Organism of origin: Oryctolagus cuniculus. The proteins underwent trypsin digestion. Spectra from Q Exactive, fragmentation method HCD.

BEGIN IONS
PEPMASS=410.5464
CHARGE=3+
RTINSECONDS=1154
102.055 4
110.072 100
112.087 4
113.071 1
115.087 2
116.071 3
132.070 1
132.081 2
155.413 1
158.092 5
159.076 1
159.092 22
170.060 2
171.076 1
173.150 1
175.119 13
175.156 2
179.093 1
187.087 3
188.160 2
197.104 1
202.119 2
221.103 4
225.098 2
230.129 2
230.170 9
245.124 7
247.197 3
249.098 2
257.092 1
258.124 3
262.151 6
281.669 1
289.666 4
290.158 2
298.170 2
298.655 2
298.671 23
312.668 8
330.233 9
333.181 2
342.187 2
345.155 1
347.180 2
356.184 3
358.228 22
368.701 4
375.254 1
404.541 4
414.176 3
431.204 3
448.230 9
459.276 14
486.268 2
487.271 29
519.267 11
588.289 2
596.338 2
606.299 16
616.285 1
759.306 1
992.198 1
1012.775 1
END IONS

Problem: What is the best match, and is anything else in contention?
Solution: (+229.16)-QEHSAWSR (99%)

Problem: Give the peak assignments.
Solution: 110.072 immonium H | 487.271 b2 | 358.228 b1 | 159.092 immonium W | 606.299 y5 | 459.276 a2 | 175.119 y1 | 519.267 y4 | 230.170 tag ion | 330.233 a1 | 448.230 y3 | 312.668 b3 2+ | 245.124 y2-NH3 | 262.151 y2 | 158.092 y1-NH3 | 102.055 immonium E | 404.541 prec-H2O 3+ | 112.087 immonium R-NH3 | 356.184 b4 2+ | 258.124 int(AW) | 431.204 y3-NH3 | 347.180 b4-H2O 2+ | 588.289 y5-H2O | 225.098 int(HS) | 230.129 int(AW-CO) | 596.338 a3 | 345.155 int(SAW) | 159.076 int(SA) | 197.104 int(HS-CO)

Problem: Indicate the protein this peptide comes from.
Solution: Alpha-1-B glycoprotein (A1BG, G1SYM4), residues 303 to 310.

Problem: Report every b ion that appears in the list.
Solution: b1, b2, b3 and b4.

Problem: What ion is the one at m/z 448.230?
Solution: The signal at m/z 448.230 is annotated y3: the last 3 residues (WSR), charge 1+.